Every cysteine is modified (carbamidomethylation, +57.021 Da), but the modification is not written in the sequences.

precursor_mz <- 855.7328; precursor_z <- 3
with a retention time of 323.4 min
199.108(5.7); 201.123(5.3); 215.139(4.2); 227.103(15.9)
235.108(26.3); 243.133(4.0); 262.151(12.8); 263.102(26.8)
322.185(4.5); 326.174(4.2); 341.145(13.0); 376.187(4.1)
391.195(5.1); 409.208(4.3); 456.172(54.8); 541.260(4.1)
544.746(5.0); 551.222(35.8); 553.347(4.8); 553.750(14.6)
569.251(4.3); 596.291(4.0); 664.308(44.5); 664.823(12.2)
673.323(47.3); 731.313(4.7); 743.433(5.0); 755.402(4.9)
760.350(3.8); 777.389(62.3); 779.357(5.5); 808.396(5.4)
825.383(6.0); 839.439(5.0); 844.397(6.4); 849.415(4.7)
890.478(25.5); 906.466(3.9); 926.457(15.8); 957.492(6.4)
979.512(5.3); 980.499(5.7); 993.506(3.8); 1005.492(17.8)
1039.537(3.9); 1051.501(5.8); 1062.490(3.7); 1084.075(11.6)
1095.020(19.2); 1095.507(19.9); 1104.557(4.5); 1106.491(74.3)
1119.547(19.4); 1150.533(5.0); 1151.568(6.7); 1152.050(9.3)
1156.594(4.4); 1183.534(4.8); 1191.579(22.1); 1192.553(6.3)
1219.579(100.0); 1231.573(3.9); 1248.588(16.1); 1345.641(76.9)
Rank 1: DFLSCRPTEIPENDILLCESR as its M+1 isotope
Confidence: 0.90
PTMs: only the fixed ones
Explained intensity: 81%
Backbone bonds with an ion: 15 of 20
Species: Homo sapiens
Observed mass: 2564.177 Da (M+1 peak)
Explained peaks:
internal PT	199.108
internal LS	201.123
internal EI-CO	215.139
internal PE	227.103
a2	235.108
internal EI	243.133
y2	262.151
b2	263.102
internal PEN	341.145
b3	376.187
y3	391.195
internal PEND	456.172
b9-H2O++	544.746
y4	551.222
b9++	553.750
y5	664.308
y11++	673.323
y6	777.389
b6	779.357
parent-H2O+++	849.415
y7	890.478
y8	1005.492
y17++	1051.501
y18++	1095.020
b9	1106.491
y9	1119.547
y19++	1151.568
b19++	1152.050
a10	1191.579
b10	1219.579
y10-NH3	1231.573
y10	1248.588
y11	1345.641

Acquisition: In terms of species, the sample is from Homo sapiens. The sample: material: cell lysate tryptic digest; method: 1D RP UHPLC-MS/MS, 600 min gradient. The digest was prepared with trypsin. Method used for fragmentation: HCD.